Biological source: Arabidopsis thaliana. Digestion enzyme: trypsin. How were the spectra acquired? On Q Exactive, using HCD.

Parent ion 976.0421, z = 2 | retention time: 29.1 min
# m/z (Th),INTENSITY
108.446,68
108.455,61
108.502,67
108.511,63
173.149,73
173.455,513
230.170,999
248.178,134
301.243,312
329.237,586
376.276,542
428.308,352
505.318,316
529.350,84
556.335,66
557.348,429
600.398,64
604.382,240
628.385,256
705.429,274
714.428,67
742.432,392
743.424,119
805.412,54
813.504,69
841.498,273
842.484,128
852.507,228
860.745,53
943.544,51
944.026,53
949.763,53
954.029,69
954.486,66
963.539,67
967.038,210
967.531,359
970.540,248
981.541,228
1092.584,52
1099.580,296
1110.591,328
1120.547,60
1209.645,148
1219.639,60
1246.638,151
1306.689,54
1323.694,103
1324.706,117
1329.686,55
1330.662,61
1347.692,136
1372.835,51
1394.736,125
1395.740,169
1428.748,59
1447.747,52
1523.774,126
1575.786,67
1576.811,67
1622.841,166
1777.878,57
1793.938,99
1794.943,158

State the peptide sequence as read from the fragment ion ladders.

The uncharged mass of the precursor at m/z 976.0421 (2+) is 1950.070 Da.

y ladder (C-terminus first), start = water + proton (19.018):
y1 376.276: +357.258 = K(+229.16)
y2 505.318: +129.042 = E
y3 604.382: +99.064 = V
y4 705.429: +101.047 = T
y5 852.507: +147.078 = F
y6 981.541: +129.034 = E
y7 1110.591: +129.050 = E
y8 1209.645: +99.054 = V
y9 1323.694: +114.049 = N
y10 1394.736: +71.042 = A
y11 1523.774: +129.038 = E
y12 1622.841: +99.067 = V
From the last y ion to the intact peptide (MH+): 328.24 = V with the terminal +229.16

From the N-terminus, the b series, with one proton (1.007) as its origin:
b1 329.237: +328.230 = V with the terminal +229.16
b2 428.308: +99.071 = V
b3 557.348: +129.040 = E
b4 628.385: +71.037 = A
b5 742.432: +114.047 = N
b6 841.498: +99.066 = V
b7 970.540: +129.042 = E
b8 1099.580: +129.040 = E
b9 1246.638: +147.058 = F
b10 1347.692: +101.054 = T
b12 1575.786: +228.094 = a mass that would fit D + L/I, or E + V, or M + P, or N + N
Last b -> MH+ - H2O (whole peptide): 357.28 = K(+229.16)

Result: (tmt)-VVEANVEEFTVEK(tmt), 1950.072 Da (calculated).

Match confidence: high
Peak annotations: y1+ = 376.276; y2+ = 505.318; y3+ = 604.382; y4+ = 705.429; y5+ = 852.507; y6+ = 981.541; y7+ = 1110.591; y8+ = 1209.645; y9+ = 1323.694; y10+ = 1394.736; y11+ = 1523.774; y12+ = 1622.841; b1+ = 329.237; b2+ = 428.308; b3+ = 557.348; b4+ = 628.385; b5+ = 742.432; b6+ = 841.498; b7+ = 970.540; b8+ = 1099.580; b9+ = 1246.638; b10+ = 1347.692; b12+ = 1575.786; y6-H2O+ = 963.539; y7-H2O+ = 1092.584; y9-NH3+ = 1306.689; b10-H2O+ = 1329.686; b10-NH3+ = 1330.662; b11-H2O+ = 1428.748; a1+ = 301.243; a3+ = 529.350; a5+ = 714.428; a6+ = 813.504; precursor-H2O++ = 967.038; precursor-NH3++ = 967.531; cleaved tag = 230.170; y9+ iso1 = 1324.706; y10+ iso1 = 1395.740